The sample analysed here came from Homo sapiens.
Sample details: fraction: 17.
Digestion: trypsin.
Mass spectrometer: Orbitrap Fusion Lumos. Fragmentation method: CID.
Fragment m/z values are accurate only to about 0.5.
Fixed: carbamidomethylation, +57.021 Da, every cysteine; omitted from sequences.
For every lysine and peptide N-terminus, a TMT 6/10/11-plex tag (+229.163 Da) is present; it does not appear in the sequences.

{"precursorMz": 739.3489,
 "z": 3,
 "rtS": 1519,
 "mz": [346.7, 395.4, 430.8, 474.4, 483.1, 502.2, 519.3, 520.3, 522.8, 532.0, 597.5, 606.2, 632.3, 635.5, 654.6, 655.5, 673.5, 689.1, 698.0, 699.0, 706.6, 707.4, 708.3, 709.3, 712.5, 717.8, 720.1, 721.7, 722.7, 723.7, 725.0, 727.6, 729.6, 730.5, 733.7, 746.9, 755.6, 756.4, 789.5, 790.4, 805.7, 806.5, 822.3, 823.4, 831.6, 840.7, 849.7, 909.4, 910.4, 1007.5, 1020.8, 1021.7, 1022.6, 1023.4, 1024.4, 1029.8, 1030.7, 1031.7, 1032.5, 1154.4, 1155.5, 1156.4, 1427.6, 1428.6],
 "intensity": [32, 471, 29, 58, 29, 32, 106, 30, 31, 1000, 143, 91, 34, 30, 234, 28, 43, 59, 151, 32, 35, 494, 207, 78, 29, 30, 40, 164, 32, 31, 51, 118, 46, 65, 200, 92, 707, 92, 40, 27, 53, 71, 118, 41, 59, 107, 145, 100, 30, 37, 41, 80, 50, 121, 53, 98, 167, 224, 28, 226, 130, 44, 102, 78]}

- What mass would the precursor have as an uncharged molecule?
  Applying (m/z − 1.00728) × 3 yields 2215.025 Da.

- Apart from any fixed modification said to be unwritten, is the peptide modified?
  The answer is no.

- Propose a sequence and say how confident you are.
  KSDASDMNSDTSPSCR, 99%

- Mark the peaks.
    519.3 y4
  606.2 y5
  707.4 y6
  822.3 y7
  909.4 y8
  1023.4 y9
  1154.4 y10
  635.5 y11 2+
  1427.6 y13
  789.5 b3
  395.4 b3 2+
  430.8 b4 2+
  474.4 b5 2+
  532.0 b6 2+
  597.5 b7 2+
  654.6 b8 2+
  698.0 b9 2+
  755.6 b10 2+
  849.7 b12 2+
  1021.7 b15 2+
  502.2 y4-NH3
  840.7 b12-H2O 2+
  746.9 b10-NH3 2+ or b10-H2O 2+
  733.7 parent-H2O 3+
  520.3 y4 isotope
  708.3 y6 isotope
  823.4 y7 isotope
  910.4 y8 isotope
  1024.4 y9 isotope
  1155.5 y10 isotope
  1428.6 y13 isotope